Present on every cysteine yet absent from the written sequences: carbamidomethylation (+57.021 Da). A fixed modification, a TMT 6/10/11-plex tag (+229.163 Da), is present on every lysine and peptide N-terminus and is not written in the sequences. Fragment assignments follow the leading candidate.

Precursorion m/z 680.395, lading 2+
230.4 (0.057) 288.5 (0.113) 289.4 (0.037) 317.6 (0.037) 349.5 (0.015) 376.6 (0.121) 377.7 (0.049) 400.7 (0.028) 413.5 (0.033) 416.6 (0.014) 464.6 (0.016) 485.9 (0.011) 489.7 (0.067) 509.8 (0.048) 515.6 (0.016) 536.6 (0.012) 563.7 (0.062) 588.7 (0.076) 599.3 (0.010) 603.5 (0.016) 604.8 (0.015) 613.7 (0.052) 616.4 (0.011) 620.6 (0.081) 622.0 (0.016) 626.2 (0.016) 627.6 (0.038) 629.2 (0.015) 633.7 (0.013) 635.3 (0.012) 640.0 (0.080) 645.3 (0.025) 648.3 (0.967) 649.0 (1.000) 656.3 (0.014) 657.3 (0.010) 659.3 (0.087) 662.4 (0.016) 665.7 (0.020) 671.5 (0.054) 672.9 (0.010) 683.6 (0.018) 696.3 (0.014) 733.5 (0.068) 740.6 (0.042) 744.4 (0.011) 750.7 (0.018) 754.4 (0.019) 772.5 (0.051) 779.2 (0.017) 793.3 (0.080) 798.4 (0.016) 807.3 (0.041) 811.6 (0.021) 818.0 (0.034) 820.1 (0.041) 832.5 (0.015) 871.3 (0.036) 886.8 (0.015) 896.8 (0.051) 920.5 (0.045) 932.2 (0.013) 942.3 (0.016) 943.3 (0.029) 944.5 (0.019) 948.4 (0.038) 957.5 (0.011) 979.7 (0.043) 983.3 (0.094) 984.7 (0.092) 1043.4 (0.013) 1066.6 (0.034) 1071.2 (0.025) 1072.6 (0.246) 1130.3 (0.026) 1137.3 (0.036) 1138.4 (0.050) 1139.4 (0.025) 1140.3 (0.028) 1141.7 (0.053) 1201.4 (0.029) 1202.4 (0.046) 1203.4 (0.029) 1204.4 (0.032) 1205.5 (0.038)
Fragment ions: 376.6 y1, 489.7 y2, 620.6 y3, 896.8 y5, 317.6 b1, 627.6 b3, 740.6 b4, 984.7 b6
Possible identities: {"SM(ox)YLMIK": "90%"}
Chemical formula: C56[13C]8H108N10[15N]2O15S2; Matched intensity: 10%; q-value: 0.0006; Protein match: Dehydrogenase/reductase SDR family member 6 (BDH2, Q9BUT1); Protein's organism: Homo sapiens; Order taken from the database: none

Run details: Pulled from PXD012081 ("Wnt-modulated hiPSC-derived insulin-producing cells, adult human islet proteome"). The sample material stems from Homo sapiens. Cells and islets lysed, FASP digestion, TMT 11-plex labelling, offline basic pH reversed-phase fractionation into 12 fractions; nanoLC (Accucore C18, 2.5 h gradient) on Orbitrap Fusion with multi-notch SPS-MS3 quantification. Conditions of this sample: run type: fraction series; material: hiPSC-derived pancreatic endocrine cells and adult pancreatic islets (mixed in TMT pool); extract: basic pH reversed-phase peptide fraction. Protease used: trypsin. Data were collected with CID fragmentation on Orbitrap Fusion. Low-resolution MS/MS; allow 0.5 m/z on fragment masses.